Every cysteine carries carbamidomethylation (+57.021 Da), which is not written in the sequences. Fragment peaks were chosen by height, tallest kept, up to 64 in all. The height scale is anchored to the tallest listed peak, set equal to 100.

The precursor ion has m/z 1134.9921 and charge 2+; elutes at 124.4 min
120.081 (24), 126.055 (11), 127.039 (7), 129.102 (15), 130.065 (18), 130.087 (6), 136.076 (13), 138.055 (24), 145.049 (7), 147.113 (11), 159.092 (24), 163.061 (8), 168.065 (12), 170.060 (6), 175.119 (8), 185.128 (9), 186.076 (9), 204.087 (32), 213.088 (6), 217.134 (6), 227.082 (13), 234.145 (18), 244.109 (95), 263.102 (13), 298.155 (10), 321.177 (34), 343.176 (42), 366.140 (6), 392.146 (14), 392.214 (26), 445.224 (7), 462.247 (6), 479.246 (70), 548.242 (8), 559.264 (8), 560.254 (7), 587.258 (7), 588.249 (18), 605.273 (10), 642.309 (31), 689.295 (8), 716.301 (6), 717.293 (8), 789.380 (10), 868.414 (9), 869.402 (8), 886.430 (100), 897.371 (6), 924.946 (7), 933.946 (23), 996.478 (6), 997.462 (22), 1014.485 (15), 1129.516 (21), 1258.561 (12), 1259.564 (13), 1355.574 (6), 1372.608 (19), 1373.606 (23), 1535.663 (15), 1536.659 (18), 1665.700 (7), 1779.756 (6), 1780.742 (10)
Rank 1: WGVFDEYNEDQPFYSASSK - high
Formula: C104H137N23O35
Intensity explained: 71%
Cleavages seen: 16 of 18
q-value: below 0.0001
Precursor neutral mass: 2267.970 Da
Matched peaks:
120.081	immonium F
129.102	y1-H2O
130.087	y1-NH3
136.076	immonium Y
147.113	y1
159.092	immonium W
234.145	y2
244.109	b2
263.102	internal FD
321.177	y3
343.176	b3
392.146	internal FDE
392.214	y4
479.246	y5
587.258	b5-H2O
605.273	b5
642.309	y6
716.301	b6-H2O
789.380	y7
868.414	y8-H2O
869.402	y8-NH3
886.430	y8
897.371	b7
996.478	y9-H2O
997.462	y9-NH3
1014.485	y9
1129.516	y10
1258.561	y11
1259.564	y11 isotope
1355.574	y12-NH3
1372.608	y12
1373.606	y12 isotope
1535.663	y13
1536.659	y13 isotope

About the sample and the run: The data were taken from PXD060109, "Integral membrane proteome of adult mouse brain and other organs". The material is from Mus musculus. Sample details: genotype: wild type; material: intestine; extract: integral membrane fraction (carbonate-extracted); time: adult. Proteins were proteolysed with trypsin.